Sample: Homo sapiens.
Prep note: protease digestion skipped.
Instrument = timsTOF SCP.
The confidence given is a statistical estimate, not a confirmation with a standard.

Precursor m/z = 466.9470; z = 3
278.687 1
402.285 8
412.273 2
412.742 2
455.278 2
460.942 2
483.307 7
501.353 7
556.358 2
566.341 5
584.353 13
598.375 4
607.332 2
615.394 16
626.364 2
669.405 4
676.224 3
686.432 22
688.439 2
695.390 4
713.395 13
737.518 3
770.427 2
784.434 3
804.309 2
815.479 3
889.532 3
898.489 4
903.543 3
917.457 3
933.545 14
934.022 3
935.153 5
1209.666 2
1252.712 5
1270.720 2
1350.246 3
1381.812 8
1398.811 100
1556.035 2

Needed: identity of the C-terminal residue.
That is lysine (K).

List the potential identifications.
RVLNTEANVVRK - 99%

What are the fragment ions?
1398.811 precursor+, 686.432 y6+, 615.394 y5+, 584.353 b5+, 713.395 b6+, 402.285 y3+, 501.353 y4+, 483.307 b4+, 1252.712 b11+, 566.341 b5-H2O+, 669.405 y6-NH3+, 695.390 b6-H2O+, 598.375 y5-NH3+, 898.489 b8+, 815.479 y7+, 784.434 b7+, 460.942 precursor-H2O+++, 556.358 a5+

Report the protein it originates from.
Sulfhydryl oxidase 1 (QSOX1, O00391), residues 217 to 228.

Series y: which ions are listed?
y3, y4, y5, y6 and y7.

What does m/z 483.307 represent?
The peak at m/z 483.307 belongs to b4+, i.e. the first 4 residues (RVLN), charge 1+.

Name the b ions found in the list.
b4, b5, b6, b7, b8 and b11.